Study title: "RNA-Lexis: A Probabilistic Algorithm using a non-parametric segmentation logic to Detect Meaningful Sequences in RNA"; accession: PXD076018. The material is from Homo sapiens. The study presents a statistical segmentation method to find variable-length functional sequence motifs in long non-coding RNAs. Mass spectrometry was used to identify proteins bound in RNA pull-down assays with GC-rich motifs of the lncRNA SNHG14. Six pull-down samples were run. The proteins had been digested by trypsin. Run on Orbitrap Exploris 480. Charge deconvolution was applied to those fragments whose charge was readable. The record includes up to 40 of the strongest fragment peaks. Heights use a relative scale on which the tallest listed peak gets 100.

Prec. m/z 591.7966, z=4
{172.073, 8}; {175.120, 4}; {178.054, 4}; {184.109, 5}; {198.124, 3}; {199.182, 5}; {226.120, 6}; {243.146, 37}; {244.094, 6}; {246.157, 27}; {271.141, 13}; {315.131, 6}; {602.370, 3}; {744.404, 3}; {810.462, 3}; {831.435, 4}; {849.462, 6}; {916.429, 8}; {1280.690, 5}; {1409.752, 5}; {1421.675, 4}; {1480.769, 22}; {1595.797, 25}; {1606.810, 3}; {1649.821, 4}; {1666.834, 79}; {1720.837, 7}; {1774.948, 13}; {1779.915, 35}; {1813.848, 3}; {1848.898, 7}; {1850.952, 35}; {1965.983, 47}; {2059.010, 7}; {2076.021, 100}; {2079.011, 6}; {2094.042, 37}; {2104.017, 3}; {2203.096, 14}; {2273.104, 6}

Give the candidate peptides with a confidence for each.
[Carbamidomethyl]-NVQDAIADAEQRGEHALKDAR, high, 90%

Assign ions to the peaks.
y19-H2O at 2076.021; y15 at 1666.834; y18 at 1965.983; a2 at 243.146; y19 at 2094.042; y17 at 1850.952; y16 at 1779.915; y2 at 246.157; y14 at 1595.797; y13 at 1480.769; b2 at 271.141; b1 at 172.073; internal QDA at 315.131; internal QD at 244.094; y11 at 1280.690; y15-NH3 at 1649.821; y1 at 175.120; y7 at 810.462; y5 at 602.370

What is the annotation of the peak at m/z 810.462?
At m/z 810.462: y7, corresponding to the last 7 residues (HALKDAR), charge 1+.

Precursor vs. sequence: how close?
m/z calculated: 591.7967. Resulting error: -0.2 ppm.

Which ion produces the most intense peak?
What appears at m/z 2076.021 is y19-H2O, namely the last 19 residues (QDAIADAEQRGEHALKDAR), charge 1+ after loss of water.

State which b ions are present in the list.
b1 and b2.